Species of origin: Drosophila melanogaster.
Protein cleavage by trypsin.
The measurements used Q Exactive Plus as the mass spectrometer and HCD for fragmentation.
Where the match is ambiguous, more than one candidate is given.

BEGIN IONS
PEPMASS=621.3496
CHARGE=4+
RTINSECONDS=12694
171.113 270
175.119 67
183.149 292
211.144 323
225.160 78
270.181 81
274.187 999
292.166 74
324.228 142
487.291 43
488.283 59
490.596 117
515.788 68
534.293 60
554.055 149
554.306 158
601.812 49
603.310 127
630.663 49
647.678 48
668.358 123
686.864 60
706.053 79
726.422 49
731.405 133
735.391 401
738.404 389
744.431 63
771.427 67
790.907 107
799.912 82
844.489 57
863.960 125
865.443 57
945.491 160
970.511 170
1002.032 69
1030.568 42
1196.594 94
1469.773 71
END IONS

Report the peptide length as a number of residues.
22 residues.

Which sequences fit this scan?
GLVPLIYKEPGLGDWLKDVDVR
Assignment confidence: 99%
Other possibilities: none found

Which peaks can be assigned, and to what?
b2 (171.113), y1 (175.119), internal PL-CO (183.149), internal PL (211.144), b3 (270.181), y2 (274.187), internal YK (292.166), internal PLI (324.228), internal PLIY (487.291), y4 (488.283), y13(3+) (490.596), y8(2+) (515.788), internal IYKE (534.293), y19(4+) (554.055), y19(4+) iso1 (554.306), y10(2+) (601.812), y5 (603.310), y16(3+) (630.663), y17(3+) (668.358), y12(2+) (686.864), y18(3+) (706.053), y6 (731.405), y13(2+) (735.391), y19(3+) (738.404), internal PLIYKE (744.431), y20(3+) (771.427), y14-H2O(2+) (790.907), y14(2+) (799.912), y7 (844.489), y15(2+) (863.960), y16(2+) (945.491), y17(2+) (1002.032), y8 (1030.568), y13 (1469.773)